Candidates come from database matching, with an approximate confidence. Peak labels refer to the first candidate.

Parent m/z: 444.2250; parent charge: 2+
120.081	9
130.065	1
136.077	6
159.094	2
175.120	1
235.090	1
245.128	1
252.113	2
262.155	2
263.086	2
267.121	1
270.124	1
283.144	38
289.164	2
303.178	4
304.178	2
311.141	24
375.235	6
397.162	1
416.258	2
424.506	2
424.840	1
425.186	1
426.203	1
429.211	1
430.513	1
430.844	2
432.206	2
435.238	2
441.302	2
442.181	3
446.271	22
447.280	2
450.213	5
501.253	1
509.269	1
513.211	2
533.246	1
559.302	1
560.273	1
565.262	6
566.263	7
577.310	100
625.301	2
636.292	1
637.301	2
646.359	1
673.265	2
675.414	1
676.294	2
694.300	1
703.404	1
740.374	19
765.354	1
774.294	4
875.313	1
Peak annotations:
120.081  Imm-F
136.077  Imm-Y
175.120  y1
245.128  y2-NH3
262.155  y2
283.144  a2
289.164  y5++
311.141  b2
375.235  y3
442.181  b3
446.271  y4
447.280  y4 isotope
513.211  b4
559.302  y5-H2O
560.273  y5-NH3
577.310  y5
740.374  y6
Best hit: FYMALSR - 99%
PTMs: none; Monoisotopic mass: 886.4371 Da; Precursor mass error: -1.9 ppm; Share of listed intensity explained: 76%; Backbone bonds with an ion: 6 of 6; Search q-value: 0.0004; Source protein: Lipophosphoglycan biosynthetic protein, putative (Tb03.28C22.1060, Q57W94); Observed mass: 886.435 Da

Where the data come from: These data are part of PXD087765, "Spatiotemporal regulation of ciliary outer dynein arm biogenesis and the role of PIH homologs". Organism(s): Trypanosoma brucei. Sample conditions: genotype: PIH1D1 RNAi knockdown. Protease: trypsin. Mass spectrometer used: TripleTOF 5600.